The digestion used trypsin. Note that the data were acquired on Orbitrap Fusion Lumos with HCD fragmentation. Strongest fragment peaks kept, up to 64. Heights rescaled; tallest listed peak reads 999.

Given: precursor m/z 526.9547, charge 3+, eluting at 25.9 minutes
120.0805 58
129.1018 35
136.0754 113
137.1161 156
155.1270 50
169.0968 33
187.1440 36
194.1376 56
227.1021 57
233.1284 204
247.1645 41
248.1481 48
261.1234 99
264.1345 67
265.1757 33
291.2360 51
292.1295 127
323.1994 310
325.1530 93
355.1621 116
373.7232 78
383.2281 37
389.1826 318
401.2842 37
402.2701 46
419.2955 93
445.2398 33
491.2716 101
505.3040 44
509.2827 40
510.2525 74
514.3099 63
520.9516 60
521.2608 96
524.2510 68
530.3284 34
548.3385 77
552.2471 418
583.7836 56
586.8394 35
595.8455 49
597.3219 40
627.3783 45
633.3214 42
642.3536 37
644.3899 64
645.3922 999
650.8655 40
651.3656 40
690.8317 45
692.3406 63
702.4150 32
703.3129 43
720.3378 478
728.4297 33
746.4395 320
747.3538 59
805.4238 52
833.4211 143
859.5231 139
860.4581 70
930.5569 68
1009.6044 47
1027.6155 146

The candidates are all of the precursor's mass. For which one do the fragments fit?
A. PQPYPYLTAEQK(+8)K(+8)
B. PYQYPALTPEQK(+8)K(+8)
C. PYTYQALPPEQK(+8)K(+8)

Option: B; peptide: PYQYPALTPEQK(+8)K(+8). Matched b and y ion counts: 4 for A, 18 for B and 7 for C.

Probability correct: 99%
Assigned peaks: 136.0754 [Imm-Y], 137.1161 [y1-18], 155.1270 [y1], 169.0968 [internal PA], 227.1021 [internal PE], 233.1284 [a2], 261.1234 [b2], 264.1345 [internal YQ-28], 265.1757 [internal QK(+8)], 291.2360 [y2], 292.1295 [internal YQ], 323.1994 [y5(2+)], 355.1621 [internal PEQ], 373.7232 [y6(2+)], 383.2281 [internal PALT], 389.1826 [b3], 401.2842 [y3-18], 402.2701 [y3-17], 419.2955 [y3], 491.2716 [internal PEQK(+8)], 505.3040 [y9-18(2+)], 514.3099 [y9(2+)], 520.9516 [p-18(3+)], 524.2510 [a4], 530.3284 [y4-18], 548.3385 [y4], 552.2471 [b4], 586.8394 [y10-18(2+)], 595.8455 [y10(2+)], 627.3783 [y5-18], 645.3922 [y5], 650.8655 [y11-18(2+)], 651.3656 [y11-18(2+) M+1], 692.3406 [a6], 703.3129 [b6-17], 720.3378 [b6], 728.4297 [y6-18], 746.4395 [y6], 805.4238 [a7], 833.4211 [b7], 859.5231 [y7], 930.5569 [y8], 1009.6044 [y9-18], 1027.6155 [y9]